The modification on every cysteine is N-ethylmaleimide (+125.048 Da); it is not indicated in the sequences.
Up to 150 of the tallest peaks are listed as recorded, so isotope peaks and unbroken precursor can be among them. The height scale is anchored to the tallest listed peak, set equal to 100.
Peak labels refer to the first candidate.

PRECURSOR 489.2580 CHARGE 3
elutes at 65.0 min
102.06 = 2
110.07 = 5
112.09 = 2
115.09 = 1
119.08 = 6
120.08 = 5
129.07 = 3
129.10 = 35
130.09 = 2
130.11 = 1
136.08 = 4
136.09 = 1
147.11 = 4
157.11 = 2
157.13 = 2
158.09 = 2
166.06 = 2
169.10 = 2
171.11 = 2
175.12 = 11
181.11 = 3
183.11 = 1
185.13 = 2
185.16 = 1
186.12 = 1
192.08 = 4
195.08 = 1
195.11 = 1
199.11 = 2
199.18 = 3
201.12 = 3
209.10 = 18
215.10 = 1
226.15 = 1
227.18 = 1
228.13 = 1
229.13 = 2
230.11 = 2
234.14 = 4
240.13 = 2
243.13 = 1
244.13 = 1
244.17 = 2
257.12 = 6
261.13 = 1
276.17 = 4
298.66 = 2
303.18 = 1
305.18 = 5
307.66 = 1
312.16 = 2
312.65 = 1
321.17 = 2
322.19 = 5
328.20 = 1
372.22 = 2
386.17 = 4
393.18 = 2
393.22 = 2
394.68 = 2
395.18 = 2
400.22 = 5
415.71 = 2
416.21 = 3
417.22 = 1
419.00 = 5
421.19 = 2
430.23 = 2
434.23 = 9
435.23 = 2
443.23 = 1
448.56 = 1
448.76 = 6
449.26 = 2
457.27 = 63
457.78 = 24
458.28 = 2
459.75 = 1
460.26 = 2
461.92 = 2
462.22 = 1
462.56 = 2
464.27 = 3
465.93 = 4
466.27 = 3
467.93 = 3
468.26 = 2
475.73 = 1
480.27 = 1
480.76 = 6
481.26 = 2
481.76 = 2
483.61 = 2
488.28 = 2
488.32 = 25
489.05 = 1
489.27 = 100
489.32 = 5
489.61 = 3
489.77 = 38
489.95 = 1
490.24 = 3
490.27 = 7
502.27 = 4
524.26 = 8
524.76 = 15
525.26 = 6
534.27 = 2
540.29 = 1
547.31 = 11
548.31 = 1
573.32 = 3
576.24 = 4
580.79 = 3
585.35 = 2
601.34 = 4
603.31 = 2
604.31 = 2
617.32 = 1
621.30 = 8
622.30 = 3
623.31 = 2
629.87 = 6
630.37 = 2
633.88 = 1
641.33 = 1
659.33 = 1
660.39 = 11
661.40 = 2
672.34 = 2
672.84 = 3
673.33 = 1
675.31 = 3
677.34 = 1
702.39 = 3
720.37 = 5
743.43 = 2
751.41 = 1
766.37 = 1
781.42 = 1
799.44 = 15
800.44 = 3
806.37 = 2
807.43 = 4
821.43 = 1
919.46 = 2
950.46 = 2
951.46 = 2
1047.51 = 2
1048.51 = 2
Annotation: 147.11 is y1, 234.14 is y2, 305.18 is y3, 434.23 is y4, 547.31 is y5, 660.39 is y6, 807.43 is y7, 659.33 is b6, 806.37 is b7, 919.46 is b8, 129.10 is y1-18, 130.09 is y1-17, 416.21 is y4-18, 209.10 is y4-17^2, 322.19 is y6-17^2, 743.43 is y7-64, 641.33 is b6-18, 321.17 is b6-18^2, 394.68 is b7-18^2, 395.18 is b7-17^2, 467.93 is parent-64^3, 102.06 is imm E, 130.11 is y1-18 13C, 417.22 is y4-18 13C, 435.23 is y4 13C, 468.26 is parent-64^3 13C, 548.31 is y5 13C, 661.40 is y6 13C
Likeliest peptide: LKDNSTM(+15.99)LIEASK (confidence 99%)
Molecular formula: C61H108N16O23S; Calculated monoisotopic mass: 1464.7494 Da; Bonds covered: 7 of 12; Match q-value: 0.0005

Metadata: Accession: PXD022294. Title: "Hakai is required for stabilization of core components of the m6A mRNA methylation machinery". This one is from Drosophila melanogaster. Proteolysis: trypsin. Instrument: Q Exactive Plus; fragmentation: HCD.